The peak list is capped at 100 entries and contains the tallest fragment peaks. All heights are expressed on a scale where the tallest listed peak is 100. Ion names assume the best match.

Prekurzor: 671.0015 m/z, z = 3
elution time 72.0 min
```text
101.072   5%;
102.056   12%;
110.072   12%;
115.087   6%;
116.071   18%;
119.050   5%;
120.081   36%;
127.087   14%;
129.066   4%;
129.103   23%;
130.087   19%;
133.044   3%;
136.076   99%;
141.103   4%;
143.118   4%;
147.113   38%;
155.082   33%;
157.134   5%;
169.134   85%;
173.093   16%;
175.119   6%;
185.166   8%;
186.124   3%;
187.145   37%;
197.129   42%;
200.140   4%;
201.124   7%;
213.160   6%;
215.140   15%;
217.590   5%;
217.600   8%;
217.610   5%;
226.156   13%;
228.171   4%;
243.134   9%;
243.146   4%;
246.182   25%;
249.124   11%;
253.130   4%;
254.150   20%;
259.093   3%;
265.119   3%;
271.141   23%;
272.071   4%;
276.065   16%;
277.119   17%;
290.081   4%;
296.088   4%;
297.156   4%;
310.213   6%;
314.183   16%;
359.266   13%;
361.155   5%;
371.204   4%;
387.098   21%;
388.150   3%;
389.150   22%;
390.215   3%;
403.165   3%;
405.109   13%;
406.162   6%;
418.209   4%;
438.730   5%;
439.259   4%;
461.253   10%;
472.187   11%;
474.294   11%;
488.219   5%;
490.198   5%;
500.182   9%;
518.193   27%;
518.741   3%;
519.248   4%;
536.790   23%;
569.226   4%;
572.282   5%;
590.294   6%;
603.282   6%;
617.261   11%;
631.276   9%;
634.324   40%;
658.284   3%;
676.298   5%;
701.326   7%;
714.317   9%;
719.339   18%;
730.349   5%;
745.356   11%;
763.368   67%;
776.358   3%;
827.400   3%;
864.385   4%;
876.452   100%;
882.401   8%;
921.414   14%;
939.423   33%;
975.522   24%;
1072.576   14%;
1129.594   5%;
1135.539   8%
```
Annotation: 102.056 [imm. E] | 120.081 [imm. F] | 127.087 [int(GP-CO)] | 129.103 [y1-H2O] | 130.087 [y1-NH3] | 133.044 [imm. C(cam)] | 136.076 [imm. Y] | 147.113 [y1] | 155.082 [int(GP)] | 169.134 [int(PV-CO)] | 185.166 [int(VI-CO)] | 197.129 [int(PV)] | 213.160 [int(VI)] | 215.140 [int(IE-CO)] | 228.171 [y2-H2O] | 243.134 [int(IE)] | 246.182 [y2] | 249.124 [int(FE-CO)] | 254.150 [int(GPV)] | 259.093 [int(EE)] | 272.071 [int(EC(+57.02)-H2O)] | 276.065 [int(C(+57.02)D)] | 277.119 [int(FE)] | 290.081 [int(EC(+57.02))] | 297.156 [b2-NH3] | 310.213 [int(PVI)] | 314.183 [b2] | 359.266 [y3] | 387.098 [int(EC(+57.02)D-H2O)] | 388.150 [int(FEE-H2O)] | 389.150 [int(C(+57.02)DI)] | 390.215 [int(K(+114.04)F)] | 403.165 [int(IEC(+57.02))] | 405.109 [int(EC(+57.02)D)] | 406.162 [int(FEE)] | 438.730 [y7 2+] | 439.259 [int(PVIE)] | 461.253 [b3] | 474.294 [y4] | 488.219 [int(C(+57.02)DIV)] | 518.193 [int(IEC(+57.02)D)] | 518.741 [b8 2+] | 519.248 [b8 2+ isotope] | 536.790 [y9 2+] | 569.226 [int(FEEY)] | 572.282 [b4-H2O] | 590.294 [b4] | 634.324 [y5] | 701.326 [b5-H2O] | 714.317 [int(PVIEC(+57.02)D)] | 719.339 [b5] | 745.356 [y6-H2O] | 763.368 [y6] | 864.385 [b6-H2O] | 876.452 [y7] | 882.401 [b6] | 921.414 [b7-H2O] | 939.423 [b7] | 975.522 [y8] | 1072.576 [y9] | 1129.594 [y10] | 1135.539 [b9]
Possible peptides:
1) AK(+114.04)FEEYGPVIEC(+57.02)DIVK | secure, 99%
Modifications: a diglycine remnant of ubiquitin on K2 and carbamidomethylation on C12 | Formula: C90H139N21O29S | Theoretical neutral mass: 2009.9768 Da | Intensity explained: 80% | Bonds covered: 14 of 15 | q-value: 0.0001 | Neutral mass: 2009.983 Da | Order not fixed by the main ion series: A1-K2

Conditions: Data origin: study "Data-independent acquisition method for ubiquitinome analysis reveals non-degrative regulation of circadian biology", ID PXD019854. Organism of origin: Homo sapiens. Conditions of this sample: strain: U2OS; material: cells; treatment: MG132 (proteasome inhibitor); dose: 10 µM; time: 4 h; medium: DMEM with 10% fetal bovine serum; extract: diGly (K-ε-GG) antibody enrichment; fraction: pool P2. Digested with trypsin. Instrument: Q Exactive, HCD.